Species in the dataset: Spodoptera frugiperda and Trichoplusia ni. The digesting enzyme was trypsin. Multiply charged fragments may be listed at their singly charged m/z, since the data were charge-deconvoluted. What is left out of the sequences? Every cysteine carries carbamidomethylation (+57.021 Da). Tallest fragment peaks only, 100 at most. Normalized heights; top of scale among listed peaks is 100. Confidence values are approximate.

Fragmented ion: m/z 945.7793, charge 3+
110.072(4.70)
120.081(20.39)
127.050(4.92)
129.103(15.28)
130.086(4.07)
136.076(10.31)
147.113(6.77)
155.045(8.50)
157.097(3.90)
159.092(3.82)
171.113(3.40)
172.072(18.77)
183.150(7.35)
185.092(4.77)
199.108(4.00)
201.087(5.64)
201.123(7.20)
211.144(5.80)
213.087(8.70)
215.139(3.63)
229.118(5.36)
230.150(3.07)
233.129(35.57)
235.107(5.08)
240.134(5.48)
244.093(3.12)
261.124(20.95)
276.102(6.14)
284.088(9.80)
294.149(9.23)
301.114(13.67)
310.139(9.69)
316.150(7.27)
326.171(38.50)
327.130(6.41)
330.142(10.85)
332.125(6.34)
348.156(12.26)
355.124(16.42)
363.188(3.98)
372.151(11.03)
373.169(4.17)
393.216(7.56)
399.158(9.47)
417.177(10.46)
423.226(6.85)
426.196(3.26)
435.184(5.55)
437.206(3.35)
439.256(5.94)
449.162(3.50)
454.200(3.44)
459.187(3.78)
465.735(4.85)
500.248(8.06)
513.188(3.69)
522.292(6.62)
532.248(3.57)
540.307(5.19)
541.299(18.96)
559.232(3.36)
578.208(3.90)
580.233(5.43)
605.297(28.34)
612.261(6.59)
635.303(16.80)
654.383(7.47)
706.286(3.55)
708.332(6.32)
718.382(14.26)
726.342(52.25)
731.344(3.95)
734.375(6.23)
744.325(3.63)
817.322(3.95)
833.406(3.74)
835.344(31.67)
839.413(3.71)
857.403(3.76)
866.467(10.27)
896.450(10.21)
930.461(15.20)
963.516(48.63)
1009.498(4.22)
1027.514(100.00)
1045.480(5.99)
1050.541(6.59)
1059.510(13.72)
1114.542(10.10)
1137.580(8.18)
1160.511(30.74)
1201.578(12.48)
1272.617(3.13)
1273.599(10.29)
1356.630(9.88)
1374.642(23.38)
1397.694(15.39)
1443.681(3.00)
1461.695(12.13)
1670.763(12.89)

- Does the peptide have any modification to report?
  Yes, it has deamidation on N3 and oxidation on M24.

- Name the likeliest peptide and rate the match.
  KEN(+0.98)GEFEPLDLTPYSSPPDLPDVM(+15.99)K
ID confidence: 95%

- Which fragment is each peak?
  120.08 is imm. F, 129.10 is y1-H2O, 130.09 is y1-NH3, 136.08 is imm. Y, 147.11 is y1, 230.15 is a2, 240.13 is b2-H2O, 294.15 is y2, 310.14 is int(PPD), 326.17 is int(PLD), 348.16 is int(PYS), 373.17 is b3, 393.22 is y3, 423.23 is int(PPDL), 439.26 is int(PLDL), 465.74 is y8 2+, 540.31 is int(PLDLT), 541.30 is y5-CH4SO, 559.23 is b5, 605.30 is y5, 635.30 is int(PPDLPD), 654.38 is y6-CH4SO, 718.38 is y6, 731.34 is y13 2+, 833.41 is y7, 835.34 is b7, 866.47 is y8-CH4SO, 930.46 is y8, 963.52 is y9-CH4SO, 1009.50 is y9-H2O, 1027.51 is y9, 1045.48 is b9, 1050.54 is y10-CH4SO, 1114.54 is y10, 1137.58 is y11-CH4SO, 1160.51 is b10, 1201.58 is y11, 1273.60 is b11, 1356.63 is b12-H2O, 1374.64 is b12, 1397.69 is y13-CH4SO, 1443.68 is y13-H2O, 1461.70 is y13